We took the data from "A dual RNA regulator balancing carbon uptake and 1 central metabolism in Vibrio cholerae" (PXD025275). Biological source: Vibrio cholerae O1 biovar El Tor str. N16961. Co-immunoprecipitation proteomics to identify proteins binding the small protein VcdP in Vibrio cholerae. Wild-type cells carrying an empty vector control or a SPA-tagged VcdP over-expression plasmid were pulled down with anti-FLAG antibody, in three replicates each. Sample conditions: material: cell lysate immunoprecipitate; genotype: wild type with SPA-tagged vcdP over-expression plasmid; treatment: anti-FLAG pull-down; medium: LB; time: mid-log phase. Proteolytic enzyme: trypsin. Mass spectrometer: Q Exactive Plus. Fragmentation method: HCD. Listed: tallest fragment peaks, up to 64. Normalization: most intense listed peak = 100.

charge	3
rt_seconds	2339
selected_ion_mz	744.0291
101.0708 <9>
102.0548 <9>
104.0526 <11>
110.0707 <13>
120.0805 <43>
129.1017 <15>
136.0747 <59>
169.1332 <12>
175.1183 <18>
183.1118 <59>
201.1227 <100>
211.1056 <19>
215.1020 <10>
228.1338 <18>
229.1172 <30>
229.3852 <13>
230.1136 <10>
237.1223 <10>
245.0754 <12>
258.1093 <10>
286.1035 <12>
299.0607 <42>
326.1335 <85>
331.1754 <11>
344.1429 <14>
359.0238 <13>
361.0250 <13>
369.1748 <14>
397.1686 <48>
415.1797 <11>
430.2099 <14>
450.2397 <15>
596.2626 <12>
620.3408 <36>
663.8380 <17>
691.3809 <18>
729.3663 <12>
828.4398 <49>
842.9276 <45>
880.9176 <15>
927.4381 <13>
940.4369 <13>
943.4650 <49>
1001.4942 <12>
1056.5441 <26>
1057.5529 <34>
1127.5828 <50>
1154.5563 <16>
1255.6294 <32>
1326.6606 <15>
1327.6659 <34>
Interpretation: EVDAMGGLMAQAIDHAGIQFR (very strong)
PTMs: none
Calculated monoisotopic mass: 2229.0671 Da
Bonds covered: 15 of 20
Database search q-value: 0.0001
Species: Vibrio cholerae
Observed mass: 2229.065 Da
Residues whose order the peaks leave open: E1-V2, G6-L8, G17-I18, Q19-F20
Peaks accounted for: {"101.0708": "imm. Q", "102.0548": "a1", "104.0526": "imm. M", "110.0707": "imm. H", "120.0805": "imm. F", "175.1183": "y1", "201.1227": "a2", "211.1056": "b2-H2O", "215.1020": "internal VD", "228.1338": "internal GGL", "229.1172": "b2", "326.1335": "b3-H2O", "344.1429": "b3", "397.1686": "b4-H2O", "415.1797": "b4", "450.2397": "y3", "620.3408": "y5", "663.8380": "y12²⁺", "691.3809": "y6", "729.3663": "y13²⁺", "828.4398": "y7", "842.9276": "y16²⁺", "943.4650": "y8", "1001.4942": "y19²⁺", "1056.5441": "y9", "1057.5529": "y9 isotope", "1127.5828": "y10", "1255.6294": "y11", "1326.6606": "y12"}